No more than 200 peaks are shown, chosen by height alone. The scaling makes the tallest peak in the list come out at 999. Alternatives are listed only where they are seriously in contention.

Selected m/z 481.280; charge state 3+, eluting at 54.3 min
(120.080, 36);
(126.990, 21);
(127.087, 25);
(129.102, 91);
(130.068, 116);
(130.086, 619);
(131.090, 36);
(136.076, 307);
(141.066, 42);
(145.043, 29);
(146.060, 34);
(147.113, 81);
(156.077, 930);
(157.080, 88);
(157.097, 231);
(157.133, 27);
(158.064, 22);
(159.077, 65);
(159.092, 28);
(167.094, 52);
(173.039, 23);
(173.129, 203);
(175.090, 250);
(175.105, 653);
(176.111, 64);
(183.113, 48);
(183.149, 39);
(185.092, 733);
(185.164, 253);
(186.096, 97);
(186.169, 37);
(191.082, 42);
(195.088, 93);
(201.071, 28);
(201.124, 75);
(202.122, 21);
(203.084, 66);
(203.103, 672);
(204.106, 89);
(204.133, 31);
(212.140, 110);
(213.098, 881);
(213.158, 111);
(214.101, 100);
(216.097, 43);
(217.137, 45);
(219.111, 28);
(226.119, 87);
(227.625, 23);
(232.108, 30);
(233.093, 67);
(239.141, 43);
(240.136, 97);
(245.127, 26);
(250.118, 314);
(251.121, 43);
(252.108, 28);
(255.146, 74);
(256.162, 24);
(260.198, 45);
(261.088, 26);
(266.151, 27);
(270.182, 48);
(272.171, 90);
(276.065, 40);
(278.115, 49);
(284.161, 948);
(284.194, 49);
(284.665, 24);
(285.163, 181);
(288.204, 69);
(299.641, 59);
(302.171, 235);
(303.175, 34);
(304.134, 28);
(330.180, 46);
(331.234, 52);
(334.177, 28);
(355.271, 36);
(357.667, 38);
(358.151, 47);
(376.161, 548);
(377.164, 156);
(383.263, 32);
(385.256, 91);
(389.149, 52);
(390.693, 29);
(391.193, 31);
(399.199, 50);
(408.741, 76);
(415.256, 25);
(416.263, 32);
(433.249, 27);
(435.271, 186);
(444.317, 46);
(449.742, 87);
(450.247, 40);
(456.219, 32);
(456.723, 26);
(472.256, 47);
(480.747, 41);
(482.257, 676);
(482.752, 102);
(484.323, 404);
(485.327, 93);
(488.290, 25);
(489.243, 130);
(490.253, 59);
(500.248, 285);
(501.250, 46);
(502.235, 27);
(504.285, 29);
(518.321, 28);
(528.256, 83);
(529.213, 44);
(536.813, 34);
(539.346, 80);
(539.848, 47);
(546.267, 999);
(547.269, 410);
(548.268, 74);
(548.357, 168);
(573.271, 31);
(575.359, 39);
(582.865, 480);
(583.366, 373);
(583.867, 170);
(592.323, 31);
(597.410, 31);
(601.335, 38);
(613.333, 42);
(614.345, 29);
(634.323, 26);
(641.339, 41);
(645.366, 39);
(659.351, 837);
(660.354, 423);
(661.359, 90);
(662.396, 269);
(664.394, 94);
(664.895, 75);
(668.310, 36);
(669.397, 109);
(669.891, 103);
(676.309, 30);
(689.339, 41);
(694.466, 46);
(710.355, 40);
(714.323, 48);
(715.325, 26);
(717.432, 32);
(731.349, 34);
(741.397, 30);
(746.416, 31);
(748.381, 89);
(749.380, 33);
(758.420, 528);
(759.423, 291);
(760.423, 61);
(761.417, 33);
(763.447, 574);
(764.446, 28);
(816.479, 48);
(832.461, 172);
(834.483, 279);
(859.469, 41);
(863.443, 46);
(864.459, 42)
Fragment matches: y_10++ 582.865, y_4+ 484.323, y_10++ isotope 583.366, a_2+ 250.118, imm. Y 136.076, y_10++ 2nd isotope 583.867, y_11++ 664.394, y_4+ isotope 485.327, y_3+ 385.256, y_2+ 272.171, b_6+ 748.381, y_9++ 539.346, y_11++ isotope 664.895, y_2-NH3+ 255.146, b_2+ 278.115, y_9++ isotope 539.848, y_6+ 694.466, a_2+ isotope 251.121, b_6-NH3+ 731.349, b_6+ isotope 749.380, y_5+ 597.410, b_5+ 634.323, b_2-NH3+ 261.088
Top candidate: NYSLRNPLVIPR, 90%
Elemental formula: C65H108N20O17
Share of listed intensity explained: 14%
Bond coverage: 9 of 11
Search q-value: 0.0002
Source protein: Insulin-like growth factor binding protein, acid labile subunit (A0A8C4ISS9)
Position in protein: 553-564
Species: Dicentrarchus labrax
Residues the ladder does not order: L4-R5, P11-R12

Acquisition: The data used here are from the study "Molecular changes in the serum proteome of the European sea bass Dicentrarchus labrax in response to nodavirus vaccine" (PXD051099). Sample origin: Dicentrarchus labrax. The sample: material: blood serum. Proteins were digested with trypsin. Acquired on Orbitrap Exploris 480.